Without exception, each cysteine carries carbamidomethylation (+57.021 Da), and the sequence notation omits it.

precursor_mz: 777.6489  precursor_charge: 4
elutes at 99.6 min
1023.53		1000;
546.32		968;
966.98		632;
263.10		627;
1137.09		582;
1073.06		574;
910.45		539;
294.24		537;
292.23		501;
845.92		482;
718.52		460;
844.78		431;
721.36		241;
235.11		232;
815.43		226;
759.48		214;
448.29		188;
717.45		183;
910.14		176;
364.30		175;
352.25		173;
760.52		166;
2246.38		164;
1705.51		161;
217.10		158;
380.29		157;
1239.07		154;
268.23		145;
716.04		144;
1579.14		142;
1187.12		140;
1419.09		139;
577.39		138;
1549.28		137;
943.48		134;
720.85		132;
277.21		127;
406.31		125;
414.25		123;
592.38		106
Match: FDVNTSAVQVLIEHIGNLDRAYEFAER picked at isotope +1
Match confidence: very likely
Formula: C138H212N38O44; Theoretical neutral mass: 3105.5520 Da; Matched intensity: 43%; Bond coverage: 8 of 26
Peak assignments: 235.11 [a2], 263.10 [b2], 720.85 [y12^2+], 721.36 [y12^2+ isotope], 845.92 [y14^2+], 910.45 [y15^2+], 966.98 [y16^2+], 1023.53 [y17^2+], 1073.06 [y18^2+], 1137.09 [y19^2+]

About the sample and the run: Origin (species): Homo sapiens. Experimental condition: strain: U2OS; extract: His10-SUMO-2 conjugate purification (denaturing). Digest: trypsin. Fragmented using HCD.